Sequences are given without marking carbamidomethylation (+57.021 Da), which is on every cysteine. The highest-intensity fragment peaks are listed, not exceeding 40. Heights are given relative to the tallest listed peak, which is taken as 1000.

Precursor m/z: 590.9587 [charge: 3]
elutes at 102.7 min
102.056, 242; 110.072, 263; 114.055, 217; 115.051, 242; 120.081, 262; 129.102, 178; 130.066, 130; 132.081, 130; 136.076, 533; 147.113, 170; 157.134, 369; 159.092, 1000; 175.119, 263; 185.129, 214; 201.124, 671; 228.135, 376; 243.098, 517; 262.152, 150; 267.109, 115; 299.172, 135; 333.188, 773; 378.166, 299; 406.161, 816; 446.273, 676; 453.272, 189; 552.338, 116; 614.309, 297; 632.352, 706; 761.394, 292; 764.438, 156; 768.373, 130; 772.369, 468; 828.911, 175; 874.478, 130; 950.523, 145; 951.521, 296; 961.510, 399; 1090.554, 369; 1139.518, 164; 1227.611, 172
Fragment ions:
175.12: y1 +R
262.15: y2 +S
333.19: y3 +A
446.27: y4 +L
632.35: y5 +W
761.39: y6 +E
874.48: y7 +L
961.51: y8 +S
1090.55: y9 +E
1227.61: y10 +H
614.31: y10++
772.37: y13++ +ANM
828.91: y14++ +L
115.05: b1 +[+43.0058]-A
228.14: b2 +L
299.17: b3 +A
1139.52: b10
157.13: internal LA-CO
185.13: internal LA
201.12: internal SL
267.11: internal HE
102.06: imm(E)
110.07: imm(H)
159.09: imm(W)
Rank 1: [+43.0058]-ALANMHESLEWLASR
Certainty: firm
Also possible: none
Chemical formula: C76H119N23O24S | Error: +1.3 ppm | Intensity explained: 67% | Backbone bonds with an ion: 13 of 14 | Source protein: Exocyst complex component 4 (EXOC4, Q96A65) | Protein positions: 709-723 | Taxon: Homo sapiens

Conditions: Sample species: Homo sapiens. Sample conditions: material: bladder tissue; method: LC-MS/MS, Q Exactive HF. Protease for the digest: trypsin. Precursor fragmentation: HCD.